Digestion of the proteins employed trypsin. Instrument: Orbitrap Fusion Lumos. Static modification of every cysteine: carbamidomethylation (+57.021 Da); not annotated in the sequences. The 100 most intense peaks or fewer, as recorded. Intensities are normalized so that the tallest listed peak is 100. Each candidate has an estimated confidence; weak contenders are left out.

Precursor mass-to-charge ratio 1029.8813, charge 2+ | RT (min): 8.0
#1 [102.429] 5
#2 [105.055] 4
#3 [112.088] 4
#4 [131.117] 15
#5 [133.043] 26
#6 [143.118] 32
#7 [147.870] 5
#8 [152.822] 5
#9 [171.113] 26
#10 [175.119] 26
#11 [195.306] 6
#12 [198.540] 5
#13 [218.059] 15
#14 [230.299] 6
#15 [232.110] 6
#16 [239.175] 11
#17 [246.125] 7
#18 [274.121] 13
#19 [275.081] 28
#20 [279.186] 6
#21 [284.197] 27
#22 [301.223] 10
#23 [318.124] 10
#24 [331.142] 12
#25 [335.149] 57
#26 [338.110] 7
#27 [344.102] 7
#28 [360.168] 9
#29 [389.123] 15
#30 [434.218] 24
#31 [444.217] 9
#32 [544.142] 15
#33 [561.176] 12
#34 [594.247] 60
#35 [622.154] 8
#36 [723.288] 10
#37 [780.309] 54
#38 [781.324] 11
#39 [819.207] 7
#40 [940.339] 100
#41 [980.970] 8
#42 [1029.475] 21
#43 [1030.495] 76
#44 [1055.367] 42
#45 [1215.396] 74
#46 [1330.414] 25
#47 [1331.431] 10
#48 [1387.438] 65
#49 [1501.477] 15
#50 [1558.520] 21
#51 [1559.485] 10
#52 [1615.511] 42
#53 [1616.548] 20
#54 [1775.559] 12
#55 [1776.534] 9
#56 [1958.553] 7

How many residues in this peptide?
18 amino acid residues.

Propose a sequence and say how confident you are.
GLLCGGNGDCDCGECVCR
Assignment confidence: 0.99
Other candidates: none

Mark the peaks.
- immonium R-NH3, 112.088
- immonium C(cam), 133.043
- a2, 143.118
- b2, 171.113
- y1, 175.119
- internal CG, 218.059
- internal LC-CO, 246.125
- internal LC, 274.121
- internal CGG, 275.081
- b3, 284.197
- y2-NH3, 318.124
- internal LCG, 331.142
- y2, 335.149
- internal CGGN, 389.123
- y3, 434.218
- y4, 594.247
- y5, 723.288
- y6, 780.309
- y7, 940.339
- y8, 1055.367
- y9, 1215.396
- y10, 1330.414
- y11, 1387.438
- y12, 1501.477
- y13, 1558.520
- y14, 1615.511
- y15, 1775.559